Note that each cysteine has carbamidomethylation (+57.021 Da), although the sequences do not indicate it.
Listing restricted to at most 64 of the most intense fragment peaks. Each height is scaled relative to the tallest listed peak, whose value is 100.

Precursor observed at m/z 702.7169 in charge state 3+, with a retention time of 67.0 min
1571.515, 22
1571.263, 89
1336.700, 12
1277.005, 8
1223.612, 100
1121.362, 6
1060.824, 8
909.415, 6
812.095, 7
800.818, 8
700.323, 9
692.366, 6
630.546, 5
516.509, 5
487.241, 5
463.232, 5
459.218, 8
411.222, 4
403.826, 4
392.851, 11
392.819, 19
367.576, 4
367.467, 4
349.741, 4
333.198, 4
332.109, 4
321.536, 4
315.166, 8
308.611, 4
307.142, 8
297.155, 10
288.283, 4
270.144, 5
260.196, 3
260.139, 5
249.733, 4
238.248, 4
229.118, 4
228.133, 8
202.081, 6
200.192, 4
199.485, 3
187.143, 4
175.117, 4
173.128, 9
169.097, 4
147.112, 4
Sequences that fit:
  INSIQTLLPALELCHQQK (confidence 90%)
Modified residues: only the fixed ones | Mass error: -0.7 ppm | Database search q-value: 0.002 | Residues whose order the peaks leave open: I1-N2, I4-L7, P9-L13, C14-Q17
Ion assignments:
1571.515, 22 n/a
1571.263, 89 n/a
1336.700, 12 y11
1277.005, 8 n/a
1223.612, 100 y10
1121.362, 6 n/a
1060.824, 8 n/a
909.415, 6 n/a
812.095, 7 n/a
800.818, 8 n/a
700.323, 9 y5
692.366, 6 n/a
630.546, 5 n/a
516.509, 5 n/a
487.241, 5 n/a
463.232, 5 n/a
459.218, 8 n/a
411.222, 4 b4-17
403.826, 4 n/a
392.851, 11 n/a
392.819, 19 n/a
367.576, 4 n/a
367.467, 4 n/a
349.741, 4 n/a
333.198, 4 n/a
332.109, 4 n/a
321.536, 4 n/a
315.166, 8 b3
308.611, 4 n/a
307.142, 8 n/a
297.155, 10 b3-18
288.283, 4 n/a
270.144, 5 n/a
260.196, 3 n/a
260.139, 5 n/a
249.733, 4 n/a
238.248, 4 n/a
229.118, 4 n/a
228.133, 8 b2
202.081, 6 n/a
200.192, 4 n/a
199.485, 3 n/a
187.143, 4 n/a
175.117, 4 n/a
173.128, 9 n/a
169.097, 4 n/a
147.112, 4 y1

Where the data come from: Biological source: Schistosoma mansoni. Sample details: material: esophageal fragment of adult worm; time: adult, 45 days after mouse infection. The sample was digested using trypsin. Acquired on Q Exactive HF.